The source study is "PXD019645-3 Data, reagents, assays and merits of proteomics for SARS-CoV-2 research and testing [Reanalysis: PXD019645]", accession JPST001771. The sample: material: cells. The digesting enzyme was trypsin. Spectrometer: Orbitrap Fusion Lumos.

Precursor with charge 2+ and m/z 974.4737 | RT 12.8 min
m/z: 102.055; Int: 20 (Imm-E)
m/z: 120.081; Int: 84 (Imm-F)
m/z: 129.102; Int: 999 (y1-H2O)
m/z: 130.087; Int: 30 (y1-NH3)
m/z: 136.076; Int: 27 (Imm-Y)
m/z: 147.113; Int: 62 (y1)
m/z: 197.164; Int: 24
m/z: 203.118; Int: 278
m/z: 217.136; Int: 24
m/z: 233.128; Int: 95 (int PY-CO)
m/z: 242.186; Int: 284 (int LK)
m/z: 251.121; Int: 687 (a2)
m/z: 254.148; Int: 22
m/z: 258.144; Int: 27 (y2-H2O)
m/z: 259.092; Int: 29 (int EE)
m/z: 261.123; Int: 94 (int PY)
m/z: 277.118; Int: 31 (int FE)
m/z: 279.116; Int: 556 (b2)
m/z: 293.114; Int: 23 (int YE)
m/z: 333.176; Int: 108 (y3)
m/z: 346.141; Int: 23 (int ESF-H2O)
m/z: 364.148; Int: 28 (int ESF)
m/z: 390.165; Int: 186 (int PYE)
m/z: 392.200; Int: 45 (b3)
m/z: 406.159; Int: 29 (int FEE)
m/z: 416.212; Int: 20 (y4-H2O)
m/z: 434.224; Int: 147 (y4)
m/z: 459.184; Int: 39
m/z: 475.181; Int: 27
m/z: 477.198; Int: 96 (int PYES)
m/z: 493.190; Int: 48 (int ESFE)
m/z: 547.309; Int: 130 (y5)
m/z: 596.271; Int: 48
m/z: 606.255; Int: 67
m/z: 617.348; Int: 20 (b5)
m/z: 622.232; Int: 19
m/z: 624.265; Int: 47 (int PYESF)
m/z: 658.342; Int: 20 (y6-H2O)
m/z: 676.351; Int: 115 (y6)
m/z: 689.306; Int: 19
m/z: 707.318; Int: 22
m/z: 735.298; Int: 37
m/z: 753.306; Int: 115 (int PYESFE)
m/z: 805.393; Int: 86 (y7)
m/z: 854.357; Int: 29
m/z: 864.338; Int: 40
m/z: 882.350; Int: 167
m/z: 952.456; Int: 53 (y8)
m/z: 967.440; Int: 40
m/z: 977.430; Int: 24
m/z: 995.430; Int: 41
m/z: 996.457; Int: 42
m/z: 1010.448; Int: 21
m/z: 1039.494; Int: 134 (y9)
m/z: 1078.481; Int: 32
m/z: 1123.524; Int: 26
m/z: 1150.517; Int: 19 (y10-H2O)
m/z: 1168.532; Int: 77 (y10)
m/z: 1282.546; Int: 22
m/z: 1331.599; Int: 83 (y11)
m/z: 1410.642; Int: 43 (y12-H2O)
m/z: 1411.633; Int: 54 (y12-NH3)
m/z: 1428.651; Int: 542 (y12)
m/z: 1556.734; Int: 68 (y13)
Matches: {"FMLKPYESFEELTGEK": "99%"}
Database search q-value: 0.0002
Measured neutral mass: 1946.933 Da